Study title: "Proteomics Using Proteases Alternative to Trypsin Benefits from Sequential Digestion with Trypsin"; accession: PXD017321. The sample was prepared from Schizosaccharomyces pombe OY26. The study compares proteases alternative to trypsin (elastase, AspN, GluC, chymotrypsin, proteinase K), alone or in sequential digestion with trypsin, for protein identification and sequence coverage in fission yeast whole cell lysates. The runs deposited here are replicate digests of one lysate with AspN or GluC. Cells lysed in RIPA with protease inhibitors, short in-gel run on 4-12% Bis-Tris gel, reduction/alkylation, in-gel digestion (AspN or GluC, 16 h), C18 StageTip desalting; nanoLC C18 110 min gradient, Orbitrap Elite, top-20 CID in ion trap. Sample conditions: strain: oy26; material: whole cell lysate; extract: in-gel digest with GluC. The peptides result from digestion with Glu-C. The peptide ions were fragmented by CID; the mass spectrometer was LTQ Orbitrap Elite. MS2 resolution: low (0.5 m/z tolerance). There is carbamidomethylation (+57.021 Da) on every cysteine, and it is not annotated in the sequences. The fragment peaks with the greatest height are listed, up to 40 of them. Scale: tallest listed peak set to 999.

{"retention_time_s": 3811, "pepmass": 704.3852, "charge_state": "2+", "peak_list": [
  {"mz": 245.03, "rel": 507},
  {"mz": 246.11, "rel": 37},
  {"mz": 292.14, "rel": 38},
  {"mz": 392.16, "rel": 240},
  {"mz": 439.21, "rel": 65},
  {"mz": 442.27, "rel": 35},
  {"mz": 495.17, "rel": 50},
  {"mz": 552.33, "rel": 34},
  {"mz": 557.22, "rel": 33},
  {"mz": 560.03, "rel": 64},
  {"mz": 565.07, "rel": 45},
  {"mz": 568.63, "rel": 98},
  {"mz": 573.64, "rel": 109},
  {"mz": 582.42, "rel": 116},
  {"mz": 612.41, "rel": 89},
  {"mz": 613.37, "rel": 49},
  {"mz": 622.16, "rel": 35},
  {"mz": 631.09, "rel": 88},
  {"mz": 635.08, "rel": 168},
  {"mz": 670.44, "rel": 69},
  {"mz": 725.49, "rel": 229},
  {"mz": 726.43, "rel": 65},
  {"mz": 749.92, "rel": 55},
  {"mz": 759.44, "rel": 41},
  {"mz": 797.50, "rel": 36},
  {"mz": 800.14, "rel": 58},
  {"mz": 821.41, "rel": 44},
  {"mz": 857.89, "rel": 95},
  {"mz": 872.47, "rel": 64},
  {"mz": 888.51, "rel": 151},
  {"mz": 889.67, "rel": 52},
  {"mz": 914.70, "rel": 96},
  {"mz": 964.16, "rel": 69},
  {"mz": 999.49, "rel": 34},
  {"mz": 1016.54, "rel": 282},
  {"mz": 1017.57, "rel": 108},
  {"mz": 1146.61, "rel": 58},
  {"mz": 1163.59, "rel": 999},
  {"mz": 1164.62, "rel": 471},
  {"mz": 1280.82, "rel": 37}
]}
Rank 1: KAGGKAVIYQFPE - 99%
Molecular formula: C66H102N16O18
Monoisotopic mass: 1406.7558 Da
Matched intensity: 71%
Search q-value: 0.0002
Species: Schizosaccharomyces pombe
Precursor neutral mass: 1406.756 Da
Marked peaks: 1163.59 b11+, 245.03 y2+, 1164.62 b11+ M+1, 1016.54 b10+, 392.16 y3+, 725.49 b8+, 888.51 b9+, 582.42 b11++, 1017.57 b10+ M+1, 612.41 b7+, 631.09 b12++, 726.43 b8+ M+1, 1146.61 b11-NH3+, 889.67 b9+ M+1, 495.17 b6-H2O+, 442.27 b5+, 999.49 b10-NH3+